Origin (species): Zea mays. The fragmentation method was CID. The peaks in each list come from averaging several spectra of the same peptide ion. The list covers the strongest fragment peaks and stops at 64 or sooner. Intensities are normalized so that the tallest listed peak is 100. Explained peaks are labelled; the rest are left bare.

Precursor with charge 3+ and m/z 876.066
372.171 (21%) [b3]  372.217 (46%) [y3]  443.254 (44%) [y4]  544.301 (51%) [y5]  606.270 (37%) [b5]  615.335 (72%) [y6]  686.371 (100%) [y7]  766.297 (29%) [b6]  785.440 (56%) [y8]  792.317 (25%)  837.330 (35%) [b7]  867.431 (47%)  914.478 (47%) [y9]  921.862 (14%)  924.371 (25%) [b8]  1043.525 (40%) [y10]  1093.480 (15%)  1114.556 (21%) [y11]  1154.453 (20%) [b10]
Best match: ELEAYC[Carbamidomethyl]ASTETEQAEEVAATAPQK [almost certain]
Modified residues: carbamidomethylation on C6
Intensity explained: 86%
Cleavages seen: 15 of 23
Stretches of unproven order: E1-E3, A4-Y5, T9-E10, T11-Q13, P22-K24